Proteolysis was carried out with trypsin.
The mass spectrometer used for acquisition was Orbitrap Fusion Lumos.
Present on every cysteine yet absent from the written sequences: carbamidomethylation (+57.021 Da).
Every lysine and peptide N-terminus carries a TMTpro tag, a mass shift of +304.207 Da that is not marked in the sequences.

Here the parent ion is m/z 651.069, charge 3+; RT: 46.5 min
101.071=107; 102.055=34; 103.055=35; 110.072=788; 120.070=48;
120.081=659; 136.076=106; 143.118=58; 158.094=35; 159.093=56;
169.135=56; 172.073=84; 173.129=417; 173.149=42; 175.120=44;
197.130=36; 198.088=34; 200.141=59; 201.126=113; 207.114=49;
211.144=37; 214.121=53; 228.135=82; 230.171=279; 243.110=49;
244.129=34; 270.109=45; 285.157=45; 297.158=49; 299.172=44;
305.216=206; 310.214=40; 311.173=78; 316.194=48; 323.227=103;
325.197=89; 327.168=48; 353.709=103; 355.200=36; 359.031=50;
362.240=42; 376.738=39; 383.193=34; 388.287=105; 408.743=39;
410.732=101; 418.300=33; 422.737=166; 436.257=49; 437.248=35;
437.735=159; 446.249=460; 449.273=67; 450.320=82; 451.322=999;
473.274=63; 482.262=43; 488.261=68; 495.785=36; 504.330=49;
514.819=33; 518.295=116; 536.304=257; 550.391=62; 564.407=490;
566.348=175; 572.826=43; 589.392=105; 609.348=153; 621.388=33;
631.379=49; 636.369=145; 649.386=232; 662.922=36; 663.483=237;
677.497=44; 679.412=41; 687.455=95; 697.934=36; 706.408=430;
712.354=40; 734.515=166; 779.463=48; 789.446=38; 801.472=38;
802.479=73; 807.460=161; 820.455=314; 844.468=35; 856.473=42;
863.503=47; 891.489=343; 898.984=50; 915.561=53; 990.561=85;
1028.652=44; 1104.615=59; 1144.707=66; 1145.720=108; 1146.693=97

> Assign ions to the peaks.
{"y1 +K": 451.322, "y2 +L": 564.407, "y3 +V": 663.483, "y4 +A": 734.515, "b1 +G": 362.240, "b2 +S": 449.273, "b3 +S": 536.304, "b4 +L": 649.386, "b5 +G": 706.408, "b6 +N": 820.455, "b7 +A": 891.489, "b8 +V": 990.561, "b9 +N": 1104.615, "b3-H2O": 518.295, "b4-H2O": 631.379, "a7": 863.503, "internal GNA": 243.110, "internal LGN": 285.157, "internal NLA": 299.172, "tag ion": 305.216}

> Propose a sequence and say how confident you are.
GSSLGNAVNLAVLK
Chance of being right: 99%

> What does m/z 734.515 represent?
m/z 734.515 corresponds to y4, i.e. the last 4 residues (AVLK), charge 1+.

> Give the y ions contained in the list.
y1, y2, y3 and y4.

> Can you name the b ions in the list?
b1, b2, b3, b4, b5, b6, b7, b8 and b9.

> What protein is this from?
Glutamate receptor 2 (Gria2, P23819), residues 760 to 773.